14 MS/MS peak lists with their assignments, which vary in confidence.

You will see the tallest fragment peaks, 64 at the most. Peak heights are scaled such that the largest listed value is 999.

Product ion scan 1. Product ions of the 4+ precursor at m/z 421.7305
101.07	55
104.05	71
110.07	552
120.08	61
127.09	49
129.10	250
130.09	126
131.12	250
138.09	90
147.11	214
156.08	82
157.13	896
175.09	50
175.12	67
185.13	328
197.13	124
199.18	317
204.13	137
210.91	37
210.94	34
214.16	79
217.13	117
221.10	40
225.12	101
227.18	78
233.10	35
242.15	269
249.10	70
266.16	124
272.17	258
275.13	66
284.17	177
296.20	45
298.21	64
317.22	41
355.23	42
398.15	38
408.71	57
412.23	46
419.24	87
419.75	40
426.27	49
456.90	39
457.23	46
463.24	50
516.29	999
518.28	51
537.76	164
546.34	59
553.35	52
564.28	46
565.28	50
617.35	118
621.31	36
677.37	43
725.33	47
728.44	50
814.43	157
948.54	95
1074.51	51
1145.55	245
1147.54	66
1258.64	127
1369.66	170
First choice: ALLQLAMEHE[+14.0157]IHHK [0.85]
Error: +0.1 ppm
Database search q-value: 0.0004
Neutral mass: 1682.893 Da
Matched peaks: 157.13 is a2, 110.07 is immonium H, 185.13 is b2, 199.18 is int LL-CO, 242.15 is int LQ, 129.10 is y1-H2O, 1145.55 is y9, 147.11 is y1, 284.17 is y2, 1369.66 is y11-NH3, 537.76 is y8++, 814.43 is y6, 1258.64 is y10, 130.09 is y1-NH3, 266.16 is y2-H2O, 214.16 is int LQ-CO, 227.18 is int LL, 104.05 is immonium M, 275.13 is int HH, 298.21 is b3, 101.07 is immonium Q, 1074.51 is y8, 463.24 is y7-H2O++, 426.27 is b4, 564.28 is y9-H2O++, 677.37 is y5, 355.23 is int LLQ, 398.15 is int MEH, 621.31 is y10-NH3++

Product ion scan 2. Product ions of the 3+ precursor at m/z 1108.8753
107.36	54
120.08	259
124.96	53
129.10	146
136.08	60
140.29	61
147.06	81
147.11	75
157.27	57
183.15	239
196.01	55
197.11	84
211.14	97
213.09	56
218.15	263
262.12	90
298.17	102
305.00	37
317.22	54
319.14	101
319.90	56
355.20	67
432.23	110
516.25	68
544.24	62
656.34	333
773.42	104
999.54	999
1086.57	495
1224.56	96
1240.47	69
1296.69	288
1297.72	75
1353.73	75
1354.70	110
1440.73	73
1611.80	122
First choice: ELGFNLVGYGC[+71.0371]TTC[+71.0371]IGNSGPLSPEIE[+14.0157]EAVAK [0.15] or ELGFNLVGYGC[+71.0371]TTC[+71.0371]IGNSGPLSPEIEE[+14.0157]AVAK [0.15] or ELGFNLVGYGC[+71.0371]TTC[+71.0371]IGNSGPLSPE[+14.0157]IEEAVAK [0.10]
These differ only in where the modification sits.
Neutral mass: 3323.604 Da
Matched peaks, assuming the first: 999.54 is y9, 1086.57 is y10, 656.34 is b6-H2O, 1296.69 is y12, 218.15 is y2, 120.08 is immonium F, 183.15 is int PL-CO, 129.10 is y1-H2O, 1611.80 is y16, 432.23 is int LGFN, 773.42 is b7, 298.17 is int PLS, 319.14 is int GFN, 211.14 is int PL, 1224.56 is b11, 262.12 is int FN, 1353.73 is y13, 147.11 is y1, 355.20 is int SGPL, 544.24 is b5-NH3, 136.08 is immonium Y, 317.22 is y3

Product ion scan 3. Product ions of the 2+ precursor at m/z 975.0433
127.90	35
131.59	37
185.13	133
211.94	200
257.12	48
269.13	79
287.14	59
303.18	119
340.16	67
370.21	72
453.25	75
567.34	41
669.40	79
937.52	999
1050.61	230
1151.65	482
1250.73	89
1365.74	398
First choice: LAGQTIDVTLPGNPVAVGGR[+14.0157] [0.40]
Neutral mass: 1948.072 Da
Matched peaks: 937.52 is y10, 1151.65 is y12, 1365.74 is y14, 1050.61 is y11, 185.13 is b2, 303.18 is y3, 1250.73 is y13, 269.13 is int PGN, 669.40 is y7, 453.25 is b5-H2O, 370.21 is b4, 287.14 is int GQT, 257.12 is int AGQ, 567.34 is y12-H2O++

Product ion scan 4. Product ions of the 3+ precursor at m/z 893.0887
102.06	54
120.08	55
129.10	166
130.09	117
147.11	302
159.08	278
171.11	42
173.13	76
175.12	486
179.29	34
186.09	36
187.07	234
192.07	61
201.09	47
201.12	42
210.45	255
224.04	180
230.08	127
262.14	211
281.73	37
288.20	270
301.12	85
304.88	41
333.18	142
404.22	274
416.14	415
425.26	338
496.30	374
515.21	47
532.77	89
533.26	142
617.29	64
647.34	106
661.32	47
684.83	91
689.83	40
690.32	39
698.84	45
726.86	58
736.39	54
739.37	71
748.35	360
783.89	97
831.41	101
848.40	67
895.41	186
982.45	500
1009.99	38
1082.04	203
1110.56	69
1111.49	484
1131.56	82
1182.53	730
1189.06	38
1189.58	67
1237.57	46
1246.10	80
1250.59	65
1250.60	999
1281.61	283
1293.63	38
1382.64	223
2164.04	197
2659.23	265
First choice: DANDVC[+71.0371]AHIR[+0.9840]KTVAESFSQEAADK [0.40]
Neutral mass: 2676.244 Da
Matched peaks: 1182.53 is y11, 982.45 is y9, 1111.49 is y10, 416.14 is b4, 748.35 is y7, 147.11 is y1, 1281.61 is y12, 159.08 is a2, 404.22 is y4, 187.07 is b2, 1382.64 is y13, 262.14 is y2, 1082.04 is y19++, 895.41 is y8, 129.10 is y1-H2O, 533.26 is y5, 333.18 is y3, 230.08 is int ND, 130.09 is y1-NH3, 783.89 is b14++, 301.12 is b3, 1131.56 is y20++, 1246.10 is y22++, 173.13 is int TV-CO, 739.37 is b13-H2O++, 848.40 is b15++, 120.08 is immonium F, 102.06 is immonium E, 201.09 is int AE, 515.21 is b5, 661.32 is y6, 1237.57 is y22-NH3++, 698.84 is b12++, 201.12 is int TV, 171.11 is int VA, 689.83 is b12-H2O++, 690.32 is b12-NH3++, 1189.06 is y21++, 186.09 is int AN

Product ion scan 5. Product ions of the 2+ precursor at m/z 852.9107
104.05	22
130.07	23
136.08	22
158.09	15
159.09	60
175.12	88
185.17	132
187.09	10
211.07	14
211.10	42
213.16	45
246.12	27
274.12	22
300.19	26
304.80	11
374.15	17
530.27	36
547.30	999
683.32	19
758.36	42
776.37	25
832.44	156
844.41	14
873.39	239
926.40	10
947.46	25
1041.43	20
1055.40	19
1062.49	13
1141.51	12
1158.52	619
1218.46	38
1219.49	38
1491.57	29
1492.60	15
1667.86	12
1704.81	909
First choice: MNQLRDN[+0.9840]GIDPFGAR [0.90]
Error: +1.1 ppm
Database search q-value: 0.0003
Neutral mass: 1703.807 Da
Matched peaks: 547.30 is y5, 1704.81 is precursor, 1158.52 is b10, 873.39 is b7, 832.44 is y8, 175.12 is y1, 758.36 is b6, 530.27 is y5-NH3, 947.46 is y9, 104.05 is immonium M, 374.15 is b3, 158.09 is y1-NH3, 1062.49 is y10

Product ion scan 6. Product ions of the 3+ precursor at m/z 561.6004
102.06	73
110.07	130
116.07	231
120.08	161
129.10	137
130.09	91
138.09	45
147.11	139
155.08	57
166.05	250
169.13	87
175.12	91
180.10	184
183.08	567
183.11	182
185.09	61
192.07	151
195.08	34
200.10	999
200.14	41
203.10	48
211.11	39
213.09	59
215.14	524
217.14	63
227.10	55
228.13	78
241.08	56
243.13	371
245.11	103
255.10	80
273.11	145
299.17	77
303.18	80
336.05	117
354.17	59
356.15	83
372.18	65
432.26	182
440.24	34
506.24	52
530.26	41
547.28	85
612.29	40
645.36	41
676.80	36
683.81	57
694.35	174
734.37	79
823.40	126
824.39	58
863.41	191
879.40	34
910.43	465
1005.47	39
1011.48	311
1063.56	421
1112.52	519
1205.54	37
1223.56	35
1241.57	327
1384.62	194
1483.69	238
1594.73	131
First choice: AQVE[+14.0157]ETTSEFDREK [0.90]
Error: -0.1 ppm
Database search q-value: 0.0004
Neutral mass: 1681.779 Da
Matched peaks: 200.10 is b2, 183.08 is b2-NH3, 215.14 is int VE[+14.0157]-CO, 1112.52 is y9, 910.43 is y7, 243.13 is int VE[+14.0157], 1241.57 is y10, 1011.48 is y8, 1483.69 is y12, 1384.62 is y11, 432.26 is y3, 694.35 is y5, 120.08 is immonium F, 273.11 is int E[+14.0157]E, 147.11 is y1, 129.10 is y1-H2O, 1594.73 is y13-NH3, 823.40 is y6, 245.11 is int E[+14.0157]E-CO, 130.09 is y1-NH3, 547.28 is y4, 255.10 is int E[+14.0157]E-H2O, 228.13 is int QV, 299.17 is b3, 102.06 is immonium E, 372.18 is int VE[+14.0157]E, 185.09 is int TT-H2O, 354.17 is int VE[+14.0157]E-H2O, 683.81 is y11-H2O++, 506.24 is y8++, 203.10 is int TT, 200.14 is int QV-CO, 530.26 is y4-NH3, 612.29 is y10-H2O++, 1223.56 is y10-H2O

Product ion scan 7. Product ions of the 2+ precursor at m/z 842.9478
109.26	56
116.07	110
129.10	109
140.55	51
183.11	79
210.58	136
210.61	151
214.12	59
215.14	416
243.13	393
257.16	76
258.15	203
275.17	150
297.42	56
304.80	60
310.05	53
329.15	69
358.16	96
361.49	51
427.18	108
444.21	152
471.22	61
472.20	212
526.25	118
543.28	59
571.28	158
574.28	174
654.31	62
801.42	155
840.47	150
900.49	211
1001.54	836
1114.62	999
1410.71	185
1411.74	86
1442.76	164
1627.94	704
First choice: VE[+14.0157]DNVLTVARPSDQK [0.90]
Error: +1.1 ppm
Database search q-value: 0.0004
Neutral mass: 1683.881 Da
Matched peaks: 1114.62 is y10, 1001.54 is y9, 215.14 is a2, 243.13 is b2, 472.20 is b4, 900.49 is y8, 258.15 is y2-NH3, 1410.71 is b13, 574.28 is y5, 1442.76 is y13, 571.28 is b5, 801.42 is y7, 444.21 is a4, 275.17 is y2, 129.10 is y1-H2O, 358.16 is b3, 257.16 is y2-H2O, 329.15 is int DNV, 543.28 is a5, 214.12 is int NV

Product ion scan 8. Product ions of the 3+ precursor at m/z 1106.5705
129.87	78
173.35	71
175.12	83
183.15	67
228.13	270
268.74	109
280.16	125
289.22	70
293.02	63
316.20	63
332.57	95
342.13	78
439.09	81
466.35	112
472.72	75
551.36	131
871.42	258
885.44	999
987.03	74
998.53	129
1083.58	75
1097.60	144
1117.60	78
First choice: no reliable match
Neutral mass: 3316.690 Da

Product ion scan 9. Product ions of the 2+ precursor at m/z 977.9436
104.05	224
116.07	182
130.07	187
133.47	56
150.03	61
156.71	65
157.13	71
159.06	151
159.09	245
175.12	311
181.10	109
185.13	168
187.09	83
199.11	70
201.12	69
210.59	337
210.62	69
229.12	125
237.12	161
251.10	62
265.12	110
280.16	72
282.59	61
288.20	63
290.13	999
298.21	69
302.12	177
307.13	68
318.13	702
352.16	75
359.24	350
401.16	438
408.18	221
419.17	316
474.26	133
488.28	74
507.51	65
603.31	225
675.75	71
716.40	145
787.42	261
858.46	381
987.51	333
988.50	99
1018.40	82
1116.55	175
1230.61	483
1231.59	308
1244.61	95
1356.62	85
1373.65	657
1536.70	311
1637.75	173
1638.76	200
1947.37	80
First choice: MWTYE[+14.0157]NEEAAIEDALR [0.90]
Error: -2.7 ppm
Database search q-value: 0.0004
Neutral mass: 1953.873 Da
Matched peaks: 290.13 is a2, 318.13 is b2, 1373.65 is y12, 1230.61 is y11, 401.16 is b3-H2O, 858.46 is y8, 359.24 is y3, 987.51 is y9, 419.17 is b3, 175.12 is y1, 1536.70 is y13, 787.42 is y7, 159.09 is immonium W, 603.31 is y5, 104.05 is immonium M, 408.18 is int TYE[+14.0157], 1638.76 is y14 isotope, 1116.55 is y10, 1637.75 is y14, 185.13 is int AI, 237.12 is int TY-CO, 716.40 is y6, 474.26 is y4, 265.12 is int TY, 1356.62 is y12-NH3, 157.13 is int AI-CO, 307.13 is int YE[+14.0157], 288.20 is y2

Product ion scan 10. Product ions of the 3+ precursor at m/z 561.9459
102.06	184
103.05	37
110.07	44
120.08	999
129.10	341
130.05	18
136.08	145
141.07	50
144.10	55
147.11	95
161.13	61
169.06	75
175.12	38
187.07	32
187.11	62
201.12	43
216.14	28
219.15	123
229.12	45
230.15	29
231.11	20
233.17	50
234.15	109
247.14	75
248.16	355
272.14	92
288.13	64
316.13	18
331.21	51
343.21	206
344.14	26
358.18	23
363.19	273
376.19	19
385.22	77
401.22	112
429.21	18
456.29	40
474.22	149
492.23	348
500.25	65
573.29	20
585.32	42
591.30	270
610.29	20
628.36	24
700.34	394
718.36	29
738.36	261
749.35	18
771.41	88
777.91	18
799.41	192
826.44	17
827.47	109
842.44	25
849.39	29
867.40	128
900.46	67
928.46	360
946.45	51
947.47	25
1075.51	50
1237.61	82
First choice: no confident match
Neutral mass: 1682.816 Da

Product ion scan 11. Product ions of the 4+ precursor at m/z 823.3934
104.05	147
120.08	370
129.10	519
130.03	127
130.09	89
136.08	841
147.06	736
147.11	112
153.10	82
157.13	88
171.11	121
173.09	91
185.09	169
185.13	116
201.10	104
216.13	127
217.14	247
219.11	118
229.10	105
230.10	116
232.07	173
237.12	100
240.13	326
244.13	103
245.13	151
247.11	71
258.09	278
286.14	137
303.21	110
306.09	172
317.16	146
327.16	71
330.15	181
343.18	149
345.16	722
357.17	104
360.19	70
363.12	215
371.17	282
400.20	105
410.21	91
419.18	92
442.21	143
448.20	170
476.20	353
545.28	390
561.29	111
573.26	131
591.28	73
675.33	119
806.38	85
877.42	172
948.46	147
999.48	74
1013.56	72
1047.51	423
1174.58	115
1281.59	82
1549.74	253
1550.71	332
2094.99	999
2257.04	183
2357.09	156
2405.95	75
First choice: IGC[+71.0371]MIAATTTYPMTSKPE[+14.0157]DVFAAMENERK [0.25] or IGC[+71.0371]MIAATTTYPMTSKPED[+14.0157]VFAAMENERK [0.15]
These differ only in where the modification sits.
Neutral mass: 3289.544 Da
Matched peaks, assuming the first: 136.08 is immonium Y, 345.16 is b3, 129.10 is y1-H2O, 1047.51 is y18++, 545.28 is int PMTSK, 120.08 is immonium F, 476.20 is b4, 1549.74 is y13, 363.12 is int GC[+71.0371]M, 2257.04 is y19, 330.15 is int PMT, 877.42 is y7, 448.20 is a4, 104.05 is immonium M, 948.46 is y8, 317.16 is a3, 171.11 is b2, 147.11 is y1, 303.21 is y2, 244.13 is int AAT, 419.18 is int C[+71.0371]MI, 130.09 is y1-NH3, 806.38 is y6, 153.10 is b2-H2O

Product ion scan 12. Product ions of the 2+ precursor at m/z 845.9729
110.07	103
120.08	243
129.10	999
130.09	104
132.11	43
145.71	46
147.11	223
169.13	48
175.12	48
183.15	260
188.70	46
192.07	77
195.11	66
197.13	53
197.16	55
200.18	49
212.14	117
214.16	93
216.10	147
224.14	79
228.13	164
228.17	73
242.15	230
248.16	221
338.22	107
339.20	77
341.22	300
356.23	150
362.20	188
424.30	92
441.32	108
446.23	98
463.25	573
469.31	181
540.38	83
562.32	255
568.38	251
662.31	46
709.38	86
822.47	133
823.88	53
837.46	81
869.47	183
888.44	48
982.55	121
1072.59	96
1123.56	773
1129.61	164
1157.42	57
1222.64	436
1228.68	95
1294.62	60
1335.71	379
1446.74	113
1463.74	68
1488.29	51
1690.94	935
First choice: unidentified
Neutral mass: 1689.931 Da

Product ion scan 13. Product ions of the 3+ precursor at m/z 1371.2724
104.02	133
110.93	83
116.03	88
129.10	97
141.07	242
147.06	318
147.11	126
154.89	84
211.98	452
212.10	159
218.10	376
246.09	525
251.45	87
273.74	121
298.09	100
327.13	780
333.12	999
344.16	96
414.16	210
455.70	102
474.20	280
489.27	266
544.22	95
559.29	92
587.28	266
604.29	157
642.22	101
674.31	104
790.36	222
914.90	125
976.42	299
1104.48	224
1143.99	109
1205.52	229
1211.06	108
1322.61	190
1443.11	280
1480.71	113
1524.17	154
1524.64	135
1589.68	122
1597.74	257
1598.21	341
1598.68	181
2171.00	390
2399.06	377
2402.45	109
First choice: none found
Neutral mass: 4110.795 Da

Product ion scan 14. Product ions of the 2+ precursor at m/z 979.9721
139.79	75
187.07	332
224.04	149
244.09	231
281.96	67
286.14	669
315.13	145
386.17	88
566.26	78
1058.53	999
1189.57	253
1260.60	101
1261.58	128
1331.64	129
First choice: unidentified
Neutral mass: 1957.930 Da

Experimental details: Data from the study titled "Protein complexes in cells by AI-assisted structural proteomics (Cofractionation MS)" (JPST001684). Origin (species): Bacillus subtilis subsp. subtilis str. 168. Peptides were generated by digestion with trypsin. Spectra from Q Exactive.